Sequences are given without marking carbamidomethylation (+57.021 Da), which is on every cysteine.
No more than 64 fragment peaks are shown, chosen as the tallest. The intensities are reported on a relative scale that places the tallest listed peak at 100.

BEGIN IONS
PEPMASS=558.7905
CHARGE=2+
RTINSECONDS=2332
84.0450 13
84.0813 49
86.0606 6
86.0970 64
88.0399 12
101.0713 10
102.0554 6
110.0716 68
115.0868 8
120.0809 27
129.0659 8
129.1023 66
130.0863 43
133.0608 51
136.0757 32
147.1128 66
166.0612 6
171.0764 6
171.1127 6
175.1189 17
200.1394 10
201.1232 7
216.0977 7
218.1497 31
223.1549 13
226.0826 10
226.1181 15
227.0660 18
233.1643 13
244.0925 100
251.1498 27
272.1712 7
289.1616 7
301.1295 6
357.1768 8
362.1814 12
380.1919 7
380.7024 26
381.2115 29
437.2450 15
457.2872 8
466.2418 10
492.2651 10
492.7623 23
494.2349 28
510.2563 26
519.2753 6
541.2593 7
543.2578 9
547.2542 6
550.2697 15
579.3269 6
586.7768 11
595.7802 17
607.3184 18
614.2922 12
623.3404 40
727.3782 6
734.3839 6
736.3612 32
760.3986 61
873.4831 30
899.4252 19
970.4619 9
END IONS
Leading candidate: DQLHLEYAK
Confidence: 99%
Mods: none
Error: +4.8 ppm
Share of listed intensity explained: 81%
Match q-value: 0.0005
Protein's organism: Homo sapiens
Neutral mass: 1115.566 Da
Peptide ends: one end was not made by the enzyme
Assignments: 147.1128 y1, 218.1497 y2, 381.2115 y3, 510.2563 y4, 623.3404 y5, 760.3986 y6, 380.7024 y6²⁺, 873.4831 y7, 437.2450 y7²⁺, 244.0925 b2, 357.1768 b3, 494.2349 b4, 607.3184 b5, 736.3612 b6, 899.4252 b7, 970.4619 b8, 129.1023 y1-H2O, 130.0863 y1-NH3, 200.1394 y2-H2O, 201.1232 y2-NH3, 492.2651 y8-H2O²⁺, 492.7623 y8-NH3²⁺, 226.0826 b2-H2O, 227.0660 b2-NH3, 88.0399 a1, 216.0977 a2, 466.2418 a4, 579.3269 a5, 550.2697 precursor-NH3²⁺, 223.1549 internal LH-CO, 251.1498 internal LH, 362.1814 internal HLE-H2O, 380.1919 internal HLE, 543.2578 internal HLEY, 84.0450 immonium E-H2O, 84.0813 immonium K-NH3, 86.0970 immonium L/I, 101.0713 immonium Q, 102.0554 immonium E, 110.0716 immonium H, 136.0757 immonium Y

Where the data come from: Species: Homo sapiens. Conditions of this sample: material: healthy skin; clinical group: healthy volunteer. Proteins were cut into peptides with trypsin. Mass spectrometer: Q Exactive. Fragmentation method: HCD.